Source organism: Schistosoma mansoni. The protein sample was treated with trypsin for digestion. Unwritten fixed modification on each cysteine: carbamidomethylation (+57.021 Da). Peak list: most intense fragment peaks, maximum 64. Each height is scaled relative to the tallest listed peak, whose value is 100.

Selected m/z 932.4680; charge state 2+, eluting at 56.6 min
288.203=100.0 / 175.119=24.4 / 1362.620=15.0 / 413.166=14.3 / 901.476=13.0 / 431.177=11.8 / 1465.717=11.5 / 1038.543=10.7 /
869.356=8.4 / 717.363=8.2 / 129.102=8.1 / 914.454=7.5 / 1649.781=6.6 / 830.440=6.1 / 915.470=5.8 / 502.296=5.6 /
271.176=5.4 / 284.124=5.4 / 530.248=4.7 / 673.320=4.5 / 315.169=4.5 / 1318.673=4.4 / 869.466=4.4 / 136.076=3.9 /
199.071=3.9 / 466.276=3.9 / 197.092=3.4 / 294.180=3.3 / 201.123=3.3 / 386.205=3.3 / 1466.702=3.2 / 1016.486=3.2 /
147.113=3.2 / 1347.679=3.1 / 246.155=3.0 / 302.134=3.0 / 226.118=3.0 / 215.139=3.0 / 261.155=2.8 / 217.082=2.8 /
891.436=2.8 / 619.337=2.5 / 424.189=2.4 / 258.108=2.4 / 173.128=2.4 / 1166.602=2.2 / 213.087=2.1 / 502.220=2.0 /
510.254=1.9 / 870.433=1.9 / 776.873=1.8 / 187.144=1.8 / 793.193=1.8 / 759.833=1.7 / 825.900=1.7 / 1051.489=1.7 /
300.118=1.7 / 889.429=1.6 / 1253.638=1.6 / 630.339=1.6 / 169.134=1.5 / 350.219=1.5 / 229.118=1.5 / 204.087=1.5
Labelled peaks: [(175.119, "y1 +R"), (630.339, "y5"), (717.363, "y6 +S"), (830.440, "y7 +L"), (901.476, "y8 +A"), (1038.543, "y9 +H"), (1166.602, "y10 +Q"), (1253.638, "y11 +S"), (1465.717, "y13 +PD"), (776.873, "y14^2 +S"), (1649.781, "y15 +P"), (215.139, "b2 +LT"), (294.180, "b3-18"), (1016.486, "b10-18"), (187.144, "a2"), (300.118, "SPD internal"), (386.205, "ALSN internal")]
First choice: LTPSPDSQHALSNLNNR
Chance of being right: 99%
Alternative assignments: none
PTMs: none; Formula: C77H126N26O28; Monoisotopic mass: 1862.9235 Da; Intensity explained: 27%; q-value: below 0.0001; Stretches of unproven order: L1-T2, P5-D6, N13-N16